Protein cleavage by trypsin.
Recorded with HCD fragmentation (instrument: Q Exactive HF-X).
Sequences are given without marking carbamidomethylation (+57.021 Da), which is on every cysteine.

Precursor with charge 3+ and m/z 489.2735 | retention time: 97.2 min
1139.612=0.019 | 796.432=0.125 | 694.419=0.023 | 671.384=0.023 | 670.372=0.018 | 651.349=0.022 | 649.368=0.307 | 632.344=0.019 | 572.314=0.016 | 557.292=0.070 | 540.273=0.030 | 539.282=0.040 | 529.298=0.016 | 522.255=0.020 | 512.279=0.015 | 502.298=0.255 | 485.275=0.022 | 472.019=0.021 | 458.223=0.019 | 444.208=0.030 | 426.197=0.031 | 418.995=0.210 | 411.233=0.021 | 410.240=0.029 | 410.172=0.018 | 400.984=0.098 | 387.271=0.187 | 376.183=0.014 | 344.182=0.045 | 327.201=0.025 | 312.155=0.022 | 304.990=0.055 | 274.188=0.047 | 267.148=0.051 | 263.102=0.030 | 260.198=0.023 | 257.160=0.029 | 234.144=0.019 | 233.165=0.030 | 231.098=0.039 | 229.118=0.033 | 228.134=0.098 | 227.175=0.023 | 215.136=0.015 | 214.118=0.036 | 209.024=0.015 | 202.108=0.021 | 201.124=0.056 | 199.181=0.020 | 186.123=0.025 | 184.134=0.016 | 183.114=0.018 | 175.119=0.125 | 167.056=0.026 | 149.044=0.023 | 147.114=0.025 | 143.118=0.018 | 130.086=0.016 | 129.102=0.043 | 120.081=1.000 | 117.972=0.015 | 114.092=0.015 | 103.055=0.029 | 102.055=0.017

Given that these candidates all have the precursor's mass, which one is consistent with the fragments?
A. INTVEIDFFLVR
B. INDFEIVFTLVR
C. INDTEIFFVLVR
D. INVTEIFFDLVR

D, namely INVTEIFFDLVR.

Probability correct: 99%
Fragment assignments: 102.055 is imm E, 120.081 is imm F, 175.119 is y1, 183.114 is internal-VT-H2O, 186.123 is internal-NV-CO, 201.124 is internal-VT, 214.118 is internal-NV, 228.134 is b2, 229.118 is internal-DL, 231.098 is internal-TE, 257.160 is y2-NH3, 263.102 is internal-FD, 274.188 is y2, 327.201 is b3, 344.182 is internal-TEI, 387.271 is y3, 410.172 is internal-FFD, 410.240 is b4-H2O, 444.208 is internal-NVTE, 485.275 is y4-NH3, 502.298 is y4, 529.298 is a5, 539.282 is b5-H2O, 540.273 is b5-NH3, 557.292 is b5, 632.344 is y5-NH3, 649.368 is y5, 670.372 is b6, 796.432 is y6, 1139.612 is y9